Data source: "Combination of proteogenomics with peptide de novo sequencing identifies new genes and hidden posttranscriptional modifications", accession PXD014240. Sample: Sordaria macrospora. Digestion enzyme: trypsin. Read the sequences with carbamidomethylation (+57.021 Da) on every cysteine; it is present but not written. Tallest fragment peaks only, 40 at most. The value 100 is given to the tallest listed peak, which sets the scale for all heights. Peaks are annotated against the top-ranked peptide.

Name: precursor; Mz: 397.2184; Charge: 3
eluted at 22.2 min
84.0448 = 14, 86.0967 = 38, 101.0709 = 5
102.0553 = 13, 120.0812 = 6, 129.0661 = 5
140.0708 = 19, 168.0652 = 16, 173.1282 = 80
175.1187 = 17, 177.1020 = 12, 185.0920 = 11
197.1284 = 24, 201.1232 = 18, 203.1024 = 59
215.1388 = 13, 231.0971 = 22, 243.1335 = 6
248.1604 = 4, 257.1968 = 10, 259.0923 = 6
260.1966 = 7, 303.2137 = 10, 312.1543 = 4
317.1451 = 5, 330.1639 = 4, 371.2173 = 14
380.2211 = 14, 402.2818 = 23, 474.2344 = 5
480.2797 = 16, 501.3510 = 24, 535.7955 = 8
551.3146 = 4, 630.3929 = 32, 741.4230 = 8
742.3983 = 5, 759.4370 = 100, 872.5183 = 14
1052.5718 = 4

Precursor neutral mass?
M = (m/z − 1.00728) × 3 = 1188.633 Da.

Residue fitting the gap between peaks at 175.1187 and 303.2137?
Gap of 128.0950 observed, consistent with residue mass 128.0950 for lysine (K).

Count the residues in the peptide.
Number of residues: 10.

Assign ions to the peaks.
- 175.1187: y1 +R
- 303.2137: y2 +K
- 402.2818: y3 +V
- 501.3510: y4 +V
- 630.3929: y5 +E
- 759.4370: y6 +E
- 380.2211: y6++
- 872.5183: y7 +I
- 480.2797: y8++ +S
- 231.0971: b2 +TE
- 741.4230: y6-H2O
- 371.2173: y6-H2O++
- 535.7955: y9-H2O++
- 203.1024: a2
- 173.1282: int. SI-CO
- 201.1232: int. SI
- 215.1388: int. IE-CO
- 243.1335: int. IE
- 259.0923: int. EE
- 312.1543: int. ESI-H2O
- 330.1639: int. ESI
- 84.0448: imm(E-H2O)
- 86.0967: imm(L/I)
- 102.0553: imm(E)

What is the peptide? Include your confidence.
TESIEEVVKR, 99%

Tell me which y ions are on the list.
y1, y2, y3, y4, y5, y6, y7 and y8.